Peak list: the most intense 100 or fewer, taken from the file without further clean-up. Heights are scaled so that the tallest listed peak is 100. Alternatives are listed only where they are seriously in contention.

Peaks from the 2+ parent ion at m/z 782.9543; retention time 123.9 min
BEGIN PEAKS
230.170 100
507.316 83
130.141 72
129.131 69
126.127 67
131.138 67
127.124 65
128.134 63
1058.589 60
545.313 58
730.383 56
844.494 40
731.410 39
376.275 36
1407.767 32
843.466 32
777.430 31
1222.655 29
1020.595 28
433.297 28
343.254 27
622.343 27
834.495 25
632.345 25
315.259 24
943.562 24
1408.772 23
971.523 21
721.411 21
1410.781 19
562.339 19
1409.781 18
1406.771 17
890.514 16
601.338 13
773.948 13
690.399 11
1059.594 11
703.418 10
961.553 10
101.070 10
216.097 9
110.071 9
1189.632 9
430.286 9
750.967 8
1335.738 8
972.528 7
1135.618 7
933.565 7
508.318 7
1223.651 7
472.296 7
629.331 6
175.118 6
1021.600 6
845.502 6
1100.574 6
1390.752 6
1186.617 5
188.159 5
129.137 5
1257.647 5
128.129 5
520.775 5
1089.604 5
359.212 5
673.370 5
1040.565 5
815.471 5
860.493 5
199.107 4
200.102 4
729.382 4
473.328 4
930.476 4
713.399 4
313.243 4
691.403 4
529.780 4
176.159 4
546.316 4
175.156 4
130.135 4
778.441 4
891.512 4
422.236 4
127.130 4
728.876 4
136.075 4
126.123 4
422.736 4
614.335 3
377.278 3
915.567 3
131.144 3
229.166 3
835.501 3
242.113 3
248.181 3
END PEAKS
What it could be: {"(tmt)-ISDSVLVDMK(tmt)": 0.99}
Theoretical neutral mass: 1563.8948 Da
Precursor error: -0.5 ppm
Share of listed intensity explained: 68%
Bond coverage: 9 of 9
Neutral mass: 1563.894 Da
Ions assigned:
mz,ion
376.28,y1
507.32,y2
622.34,y3
721.41,y4
834.50,y5
933.57,y6
1020.60,y7
1135.62,y8
1222.66,y9
343.25,b1
430.29,b2
545.31,b3
632.35,b4
731.41,b5
844.49,b6
943.56,b7
1058.59,b8
1189.63,b9
614.34,b4-H2O
713.40,b5-H2O
315.26,a1
703.42,a5
915.57,a7
773.95,p-H2O(2+)
230.17,intact tag
126.12,reporter
126.13,reporter
127.12,reporter
127.13,reporter
128.13,reporter
128.13,reporter
129.13,reporter
129.14,reporter
130.14,reporter
130.14,reporter
131.14,reporter
131.14,reporter
377.28,y1 M+1
508.32,y2 M+1
546.32,b3 M+1
835.50,y5 M+1
845.50,b6 M+1
1021.60,y7 M+1
1059.59,b8 M+1
1223.65,y9 M+1

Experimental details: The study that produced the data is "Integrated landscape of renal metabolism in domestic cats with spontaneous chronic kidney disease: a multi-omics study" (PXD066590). Material from Felis catus was analysed. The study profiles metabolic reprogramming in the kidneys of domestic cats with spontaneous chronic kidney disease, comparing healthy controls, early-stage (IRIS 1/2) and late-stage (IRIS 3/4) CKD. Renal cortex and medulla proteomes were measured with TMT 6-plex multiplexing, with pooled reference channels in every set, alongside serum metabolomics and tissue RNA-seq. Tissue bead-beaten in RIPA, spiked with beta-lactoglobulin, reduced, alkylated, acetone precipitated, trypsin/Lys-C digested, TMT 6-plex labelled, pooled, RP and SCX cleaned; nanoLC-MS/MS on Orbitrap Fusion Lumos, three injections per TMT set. Conditions of this sample: material: kidney cortex. Cleavage enzyme: trypsin. What were the spectra measured on? Orbitrap Fusion Lumos.